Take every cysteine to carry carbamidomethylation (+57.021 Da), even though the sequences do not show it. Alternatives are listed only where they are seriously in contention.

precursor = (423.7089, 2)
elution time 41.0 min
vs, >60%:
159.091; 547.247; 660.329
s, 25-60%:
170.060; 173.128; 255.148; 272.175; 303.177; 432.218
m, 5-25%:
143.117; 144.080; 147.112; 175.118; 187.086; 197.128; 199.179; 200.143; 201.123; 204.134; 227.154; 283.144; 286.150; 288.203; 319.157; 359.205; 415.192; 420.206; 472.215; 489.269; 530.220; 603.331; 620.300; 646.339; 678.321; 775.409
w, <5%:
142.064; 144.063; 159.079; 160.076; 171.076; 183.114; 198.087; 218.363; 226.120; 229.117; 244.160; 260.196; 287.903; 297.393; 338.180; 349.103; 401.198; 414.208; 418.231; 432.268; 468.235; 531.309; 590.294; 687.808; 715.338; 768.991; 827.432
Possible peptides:
#1 WVEADAR 0.80
#2 something unlisted 0.20
Neutral mass: 845.403 Da
Peak assignments: 159.091 Imm-W, 660.329 y6, 432.218 y4, 175.118 y1, 415.192 b3, 414.208 y4-H2O

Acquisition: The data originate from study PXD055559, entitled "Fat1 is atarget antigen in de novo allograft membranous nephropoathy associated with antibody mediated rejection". organism=Homo sapiens. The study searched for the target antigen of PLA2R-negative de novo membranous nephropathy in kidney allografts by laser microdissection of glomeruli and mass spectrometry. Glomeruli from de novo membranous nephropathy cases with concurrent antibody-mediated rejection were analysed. Experimental condition: material: kidney allograft glomeruli (laser-microdissected, FFPE). The sample was digested using trypsin. The experiment used Q Exactive as its mass spectrometer.